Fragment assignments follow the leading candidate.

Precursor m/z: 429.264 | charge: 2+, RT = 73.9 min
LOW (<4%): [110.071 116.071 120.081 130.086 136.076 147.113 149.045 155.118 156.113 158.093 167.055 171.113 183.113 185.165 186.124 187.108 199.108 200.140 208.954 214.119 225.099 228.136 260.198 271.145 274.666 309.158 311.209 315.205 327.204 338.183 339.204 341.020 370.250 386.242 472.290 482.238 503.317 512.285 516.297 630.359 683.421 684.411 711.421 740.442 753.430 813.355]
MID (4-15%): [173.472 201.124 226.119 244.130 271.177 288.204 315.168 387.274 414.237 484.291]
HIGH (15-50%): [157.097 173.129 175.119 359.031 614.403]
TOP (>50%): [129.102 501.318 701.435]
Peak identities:
- 175.119: y1
- 288.204: y2
- 387.274: y3
- 501.318: y4
- 614.403: y5
- 701.435: y6
- 157.097: b2
- 244.130: b3
- 683.421: b7
- 158.093: y1-NH3
- 271.177: y2-NH3
- 370.250: y3-NH3
- 484.291: y4-NH3
- 684.411: y6-NH3
- 226.119: b3-H2O
- 339.204: b4-H2O
- 129.102: a2
- 173.129: int. SI-CO
- 183.113: int. SI-H2O
- 186.124: int. NV-CO
- 187.108: int. VS
- 200.140: int. IN-CO
- 201.124: int. SI
- 214.119: int. NV
- 228.136: int. IN
- 315.168: int. SIN
- 327.204: int. INV
- 414.237: int. VSIN
Suggested sequence: GVSINVLR
Match probability: 99%
Lower-ranked matches: none
Chemical formula: C37H68N12O11; Calculated monoisotopic mass: 856.5131 Da; Share of listed intensity explained: 82%; Backbone bonds with an ion: 6 of 7; Species: Homo sapiens; Measured neutral mass: 856.513 Da

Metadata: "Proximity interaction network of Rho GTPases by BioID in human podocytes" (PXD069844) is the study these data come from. Species of origin: Homo sapiens. Experimental condition: material: immortalized podocytes, streptavidin pulldown; treatment: BioID bait Cdc42; genotype: wild type. enzyme=trypsin. Spectrometer: Orbitrap Fusion.